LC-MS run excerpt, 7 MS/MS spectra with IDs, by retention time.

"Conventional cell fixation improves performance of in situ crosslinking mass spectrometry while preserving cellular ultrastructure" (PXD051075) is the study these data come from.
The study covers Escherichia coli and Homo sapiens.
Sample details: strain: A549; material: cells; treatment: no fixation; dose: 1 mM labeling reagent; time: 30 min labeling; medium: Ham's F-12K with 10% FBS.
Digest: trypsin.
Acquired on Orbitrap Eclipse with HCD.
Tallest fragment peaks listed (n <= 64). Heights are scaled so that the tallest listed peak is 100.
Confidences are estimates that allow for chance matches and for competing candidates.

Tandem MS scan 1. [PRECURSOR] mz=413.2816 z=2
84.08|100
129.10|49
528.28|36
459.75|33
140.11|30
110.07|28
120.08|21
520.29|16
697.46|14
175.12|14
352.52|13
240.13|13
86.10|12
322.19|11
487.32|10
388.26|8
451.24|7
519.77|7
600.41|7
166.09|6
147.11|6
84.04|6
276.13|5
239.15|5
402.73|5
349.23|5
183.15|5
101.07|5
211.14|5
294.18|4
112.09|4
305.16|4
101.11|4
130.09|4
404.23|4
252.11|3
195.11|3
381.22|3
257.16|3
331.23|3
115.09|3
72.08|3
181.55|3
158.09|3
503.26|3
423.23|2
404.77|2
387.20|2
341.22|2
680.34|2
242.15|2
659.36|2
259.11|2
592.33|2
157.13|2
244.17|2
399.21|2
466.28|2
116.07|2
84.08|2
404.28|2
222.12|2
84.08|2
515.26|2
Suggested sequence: KPLVLQK
Reliability: high, 90%
Also possible: nothing close
Calculated mass: 824.5484 Da; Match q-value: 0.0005; Neutral mass: 824.549 Da; Stretches of unproven order: L5-Q6
Peak assignments: 72.08 = imm V; 84.04 = imm Q-NH3; 84.08 = imm K-NH3; 86.10 = imm L/I; 101.07 = imm Q; 101.11 = a1; 129.10 = y1-H2O; 130.09 = y1-NH3; 147.11 = y1; 211.14 = b4-NH3²⁺; 244.17 = y4²⁺; 257.16 = y2-H2O; 349.23 = y6²⁺; 388.26 = y3; 404.28 = precursor-H2O²⁺; 404.77 = precursor-NH3²⁺; 487.32 = y4; 600.41 = y5; 697.46 = y6

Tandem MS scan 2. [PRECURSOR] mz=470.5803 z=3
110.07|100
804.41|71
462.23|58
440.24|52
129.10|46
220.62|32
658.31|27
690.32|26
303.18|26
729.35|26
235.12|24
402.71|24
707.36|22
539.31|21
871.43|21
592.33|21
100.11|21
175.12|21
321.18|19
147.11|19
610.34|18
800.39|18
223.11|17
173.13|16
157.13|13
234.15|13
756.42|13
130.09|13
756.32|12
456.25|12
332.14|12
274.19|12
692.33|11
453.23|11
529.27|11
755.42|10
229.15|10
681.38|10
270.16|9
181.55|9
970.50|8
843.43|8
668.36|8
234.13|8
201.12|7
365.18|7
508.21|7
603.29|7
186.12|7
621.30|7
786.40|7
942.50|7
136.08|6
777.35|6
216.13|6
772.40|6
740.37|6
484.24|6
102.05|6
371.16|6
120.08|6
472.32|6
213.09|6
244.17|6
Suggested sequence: TRAEAEAAAVHGAR
Reliability: very high, 99%
Also possible: nothing close
Calculated mass: 1408.7171 Da; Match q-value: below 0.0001; Neutral mass: 1408.719 Da; Stretches of unproven order: T1-A5, G12-A13
Peak assignments: 102.05 = imm E; 110.07 = imm H; 175.12 = y1; 220.62 = y4²⁺; 270.16 = y5²⁺; 303.18 = y3; 365.18 = b7²⁺; 440.24 = y4; 529.27 = b5; 539.31 = y5; 610.34 = y6; 658.31 = b6; 681.38 = y7; 729.35 = b7; 772.40 = a8; 800.39 = b8; 843.43 = a9; 871.43 = b9; 942.50 = a10; 970.50 = b10

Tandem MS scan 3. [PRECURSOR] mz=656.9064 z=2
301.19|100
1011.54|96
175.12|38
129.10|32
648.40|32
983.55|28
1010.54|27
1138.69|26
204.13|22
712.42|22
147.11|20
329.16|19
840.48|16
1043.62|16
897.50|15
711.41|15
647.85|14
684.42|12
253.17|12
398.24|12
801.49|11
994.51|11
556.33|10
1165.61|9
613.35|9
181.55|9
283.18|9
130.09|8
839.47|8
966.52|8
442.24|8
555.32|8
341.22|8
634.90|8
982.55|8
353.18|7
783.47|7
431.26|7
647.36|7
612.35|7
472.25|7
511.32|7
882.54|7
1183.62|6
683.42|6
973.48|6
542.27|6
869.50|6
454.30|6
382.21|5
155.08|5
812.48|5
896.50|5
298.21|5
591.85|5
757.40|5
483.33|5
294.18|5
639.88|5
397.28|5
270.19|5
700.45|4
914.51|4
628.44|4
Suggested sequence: IRELTAVVQKR
Reliability: very high, 99%
Also possible: nothing close
Calculated mass: 1311.7987 Da; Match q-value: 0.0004; Neutral mass: 1311.798 Da; Stretches of unproven order: I1-R2, E3-L4, A6-V7, Q9-K10
Peak assignments: 175.12 = y1; 253.17 = b2-NH3; 270.19 = b2; 382.21 = b3-NH3; 398.24 = int. AVVQ; 591.85 = y10-NH3²⁺; 648.40 = precursor-NH3²⁺; 683.42 = y6-NH3; 700.45 = y6; 783.47 = b7; 801.49 = y7; 882.54 = b8; 1043.62 = y9; 1138.69 = b10
Another precursor seems to contribute: RGDIIGVQGNPGK, 2+, precursor 655.86. Ions: 147.11 = y1; 204.13 = y2; 301.19 = y3; 329.16 = b3; 442.24 = b4; 472.25 = y5; 555.32 = b5; 612.35 = b6; 711.41 = b7; 839.47 = b8; 896.50 = b9; 1010.54 = b10

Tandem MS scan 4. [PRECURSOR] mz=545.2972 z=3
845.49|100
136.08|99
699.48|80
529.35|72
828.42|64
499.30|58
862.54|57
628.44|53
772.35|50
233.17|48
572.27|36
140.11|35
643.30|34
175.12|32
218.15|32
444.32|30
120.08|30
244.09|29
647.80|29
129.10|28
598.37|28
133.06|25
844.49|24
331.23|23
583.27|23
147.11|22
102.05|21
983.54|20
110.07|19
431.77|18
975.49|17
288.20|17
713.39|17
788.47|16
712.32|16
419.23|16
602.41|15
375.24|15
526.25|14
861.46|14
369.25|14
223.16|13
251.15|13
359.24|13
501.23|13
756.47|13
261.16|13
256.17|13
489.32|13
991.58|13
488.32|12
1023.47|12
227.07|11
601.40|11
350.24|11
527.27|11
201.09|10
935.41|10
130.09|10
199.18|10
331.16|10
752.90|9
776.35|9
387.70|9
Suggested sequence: LREEDEIFKEVVK
Reliability: high, 90%
Also possible: nothing close
Calculated mass: 1632.8723 Da; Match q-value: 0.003; Neutral mass: 1632.870 Da; Stretches of unproven order: L1-D5, F8-V12
Peak assignments: 102.05 = imm E; 120.08 = imm F; 129.10 = y1-H2O; 130.09 = y1-NH3; 147.11 = y1; 375.24 = y6²⁺; 431.77 = y7²⁺; 643.30 = b5; 772.35 = b6; 862.54 = y7; 991.58 = y8

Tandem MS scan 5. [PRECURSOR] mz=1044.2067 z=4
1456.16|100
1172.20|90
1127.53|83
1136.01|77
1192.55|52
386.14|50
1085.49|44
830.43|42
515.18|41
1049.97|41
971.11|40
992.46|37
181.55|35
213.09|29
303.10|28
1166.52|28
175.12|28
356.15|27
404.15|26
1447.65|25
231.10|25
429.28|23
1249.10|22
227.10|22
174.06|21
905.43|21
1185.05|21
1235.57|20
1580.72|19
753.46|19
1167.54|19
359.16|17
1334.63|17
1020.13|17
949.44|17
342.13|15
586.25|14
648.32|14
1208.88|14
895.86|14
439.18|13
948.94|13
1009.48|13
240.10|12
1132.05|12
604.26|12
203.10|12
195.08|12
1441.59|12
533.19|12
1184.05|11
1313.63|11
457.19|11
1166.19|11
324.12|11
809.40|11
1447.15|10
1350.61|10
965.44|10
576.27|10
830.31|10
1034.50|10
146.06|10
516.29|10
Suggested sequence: YGSGQQC[+57.0215]C[+57.0215]YTADGTQLLTADSSGGSTPDRGHDWGAPPFR
Reliability: high, 90%
Also possible: nothing close
Calculated mass: 4172.7977 Da; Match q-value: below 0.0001; Neutral mass: 4172.798 Da; Stretches of unproven order: Y1-Q15, G23-D28, R29-D32, W33-A35, P36-F38
Peak assignments: 175.12 = y1; 516.29 = y4; 648.32 = y11²⁺; 830.43 = y7; 905.43 = y17²⁺; 948.94 = y18²⁺; 949.44 = y18²⁺ M+1; 992.46 = y19²⁺; 1049.97 = y20²⁺; 1085.49 = y21²⁺; 1136.01 = y22²⁺; 1184.05 = y23-NH3²⁺; 1192.55 = y23²⁺; 1249.10 = y24²⁺

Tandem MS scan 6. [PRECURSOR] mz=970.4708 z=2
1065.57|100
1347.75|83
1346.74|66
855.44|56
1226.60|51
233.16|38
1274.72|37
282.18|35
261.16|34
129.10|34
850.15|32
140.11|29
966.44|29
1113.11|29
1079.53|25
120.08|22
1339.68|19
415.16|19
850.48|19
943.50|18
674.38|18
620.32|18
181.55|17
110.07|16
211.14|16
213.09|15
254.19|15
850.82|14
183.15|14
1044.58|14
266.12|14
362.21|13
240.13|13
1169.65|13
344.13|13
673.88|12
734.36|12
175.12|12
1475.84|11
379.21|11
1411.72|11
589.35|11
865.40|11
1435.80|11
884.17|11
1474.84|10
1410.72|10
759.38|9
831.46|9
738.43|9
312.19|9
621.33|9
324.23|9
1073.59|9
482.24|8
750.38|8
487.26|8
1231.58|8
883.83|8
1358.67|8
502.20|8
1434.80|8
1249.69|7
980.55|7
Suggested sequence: VSPDMAIFITMNPGYAGR
Reliability: very high, 99%
Also possible: nothing close
Calculated mass: 1938.9332 Da; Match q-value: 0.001; Neutral mass: 1938.927 Da; Stretches of unproven order: V1-M5, P13-G17
Peak assignments: 120.08 = imm F; 175.12 = y1; 620.32 = y6; 734.36 = y7; 865.40 = y8; 966.44 = y9; 1079.53 = y10; 1226.60 = y11; 1339.68 = y12; 1410.72 = y13; 1411.72 = y13 M+1

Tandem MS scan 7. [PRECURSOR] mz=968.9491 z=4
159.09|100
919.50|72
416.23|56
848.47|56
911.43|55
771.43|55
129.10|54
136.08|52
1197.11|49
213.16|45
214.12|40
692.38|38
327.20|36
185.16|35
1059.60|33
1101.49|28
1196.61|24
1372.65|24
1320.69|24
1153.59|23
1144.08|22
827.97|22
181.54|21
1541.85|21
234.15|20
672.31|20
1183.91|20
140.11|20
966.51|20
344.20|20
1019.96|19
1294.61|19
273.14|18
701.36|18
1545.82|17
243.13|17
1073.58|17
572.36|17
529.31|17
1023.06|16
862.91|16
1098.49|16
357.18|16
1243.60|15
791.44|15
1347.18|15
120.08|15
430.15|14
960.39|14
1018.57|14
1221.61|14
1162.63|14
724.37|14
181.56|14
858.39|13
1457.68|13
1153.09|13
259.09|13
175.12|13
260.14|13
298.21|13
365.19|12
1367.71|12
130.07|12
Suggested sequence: VLMVEEPSMNLEWLYGC[+57.0215]PPPYHTFEEPVYMKS
Reliability: high, 90%
Also possible: nothing close
Calculated mass: 3871.7646 Da; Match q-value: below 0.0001; Neutral mass: 3871.767 Da; Stretches of unproven order: V1-L2, V4-E6, P7-L11, W13-L14, G16-C17, P19-E26, P27-Y29, K31-S32
Peak assignments: 120.08 = imm F; 136.08 = imm Y; 159.09 = imm W; 185.16 = a2; 213.16 = b2; 234.15 = y2; 344.20 = b3; 357.18 = int. NLE; 365.19 = y3; 672.31 = int. PSMNLE; 701.36 = b6; 724.37 = y6; 862.91 = y14²⁺; 911.43 = y15²⁺; 1019.96 = y17²⁺; 1101.49 = y18²⁺; 1243.60 = b11; 1372.65 = b12